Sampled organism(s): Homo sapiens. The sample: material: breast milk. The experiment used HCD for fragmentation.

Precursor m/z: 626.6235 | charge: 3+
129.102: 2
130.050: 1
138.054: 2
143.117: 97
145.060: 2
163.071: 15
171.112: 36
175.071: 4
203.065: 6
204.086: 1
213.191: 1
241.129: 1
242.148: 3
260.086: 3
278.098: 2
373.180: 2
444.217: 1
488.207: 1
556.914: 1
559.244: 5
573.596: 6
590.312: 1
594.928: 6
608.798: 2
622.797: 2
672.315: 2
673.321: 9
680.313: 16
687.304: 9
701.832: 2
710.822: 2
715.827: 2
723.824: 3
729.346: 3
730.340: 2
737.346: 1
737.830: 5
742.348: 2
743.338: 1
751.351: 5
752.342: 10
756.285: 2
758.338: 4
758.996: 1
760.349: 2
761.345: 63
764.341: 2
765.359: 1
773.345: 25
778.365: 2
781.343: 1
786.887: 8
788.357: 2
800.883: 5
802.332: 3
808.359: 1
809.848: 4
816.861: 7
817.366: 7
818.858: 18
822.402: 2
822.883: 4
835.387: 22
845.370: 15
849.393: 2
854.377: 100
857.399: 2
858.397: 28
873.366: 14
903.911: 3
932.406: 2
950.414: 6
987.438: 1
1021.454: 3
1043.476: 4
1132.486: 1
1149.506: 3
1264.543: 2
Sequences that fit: {"AVADTRDQADGSRASVDSG": "99%"}
Theoretical neutral mass: 1876.8511 Da
Explained intensity: 76%
Backbone bonds with an ion: 15 of 18
Source protein: Polymeric immunoglobulin receptor (PIGR, P01833)
Protein positions: 610-628
Species: Homo sapiens
Neutral mass: 1876.849 Da
Order taken from the database: S12-R13, A14-S15, S18-G19
Peak assignments:
- 854.38: y17^2+
- 143.12: a2
- 761.35: y15^2+
- 171.11: b2
- 858.40: b17^2+
- 835.39: y9
- 818.86: y16^2+
- 163.07: y2
- 845.37: y17-H2O^2+
- 752.34: y15-H2O^2+
- 673.32: y7-H2O
- 950.41: y10
- 203.07: internal-DS
- 800.88: b16^2+
- 751.35: b15^2+
- 1043.48: b10
- 175.07: internal-DS-CO
- 809.85: y16-H2O^2+
- 260.09: y3-H2O
- 903.91: y18^2+
- 1149.51: y12
- 1021.45: y11
- 242.15: b3
- 729.35: b7
- 145.06: y2-H2O
- 760.35: y8-H2O
- 710.82: y14^2+
- 849.39: b17-H2O^2+
- 278.10: y3
- 1264.54: y13
- 857.40: b8
- 778.37: y8
- 742.35: b15-H2O^2+
- 373.18: internal-DTR
- 932.41: y10-H2O
- 672.32: b13^2+
- 444.22: internal-ADTR
- 488.21: internal-DTRD
- 1132.49: y12-NH3